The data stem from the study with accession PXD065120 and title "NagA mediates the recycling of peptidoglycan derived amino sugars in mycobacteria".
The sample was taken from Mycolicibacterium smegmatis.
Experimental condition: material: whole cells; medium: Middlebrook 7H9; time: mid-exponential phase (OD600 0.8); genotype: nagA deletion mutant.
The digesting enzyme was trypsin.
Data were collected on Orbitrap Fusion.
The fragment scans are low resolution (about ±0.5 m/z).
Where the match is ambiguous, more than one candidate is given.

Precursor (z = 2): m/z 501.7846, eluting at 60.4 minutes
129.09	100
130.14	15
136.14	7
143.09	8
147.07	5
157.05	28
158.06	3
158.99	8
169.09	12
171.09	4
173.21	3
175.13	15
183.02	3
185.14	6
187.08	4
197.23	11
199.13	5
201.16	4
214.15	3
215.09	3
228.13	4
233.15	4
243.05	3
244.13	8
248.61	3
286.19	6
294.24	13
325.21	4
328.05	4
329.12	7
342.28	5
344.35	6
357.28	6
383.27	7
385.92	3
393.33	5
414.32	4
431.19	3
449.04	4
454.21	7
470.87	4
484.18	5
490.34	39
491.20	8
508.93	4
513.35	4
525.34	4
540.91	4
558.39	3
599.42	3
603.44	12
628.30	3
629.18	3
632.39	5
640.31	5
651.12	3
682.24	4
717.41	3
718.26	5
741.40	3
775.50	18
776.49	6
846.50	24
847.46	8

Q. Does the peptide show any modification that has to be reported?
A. No modification to report.

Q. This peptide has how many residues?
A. 10 residues long.

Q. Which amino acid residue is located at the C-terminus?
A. Residue: lysine (K).

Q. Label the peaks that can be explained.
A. y1 +K (147.07); y2 +F (294.24); y3 +V (393.33); y4 +P (490.34); y5 +L (603.44); y7 +GD (775.50); y8 +A (846.50); b2 +GV (157.05); b3 +A (228.13); b6 +GDL (513.35); a2 (129.09); y4 M+1 (491.20); y7 M+1 (776.49); y8 M+1 (847.46)

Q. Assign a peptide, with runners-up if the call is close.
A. GVAGDLPVFK (0.99)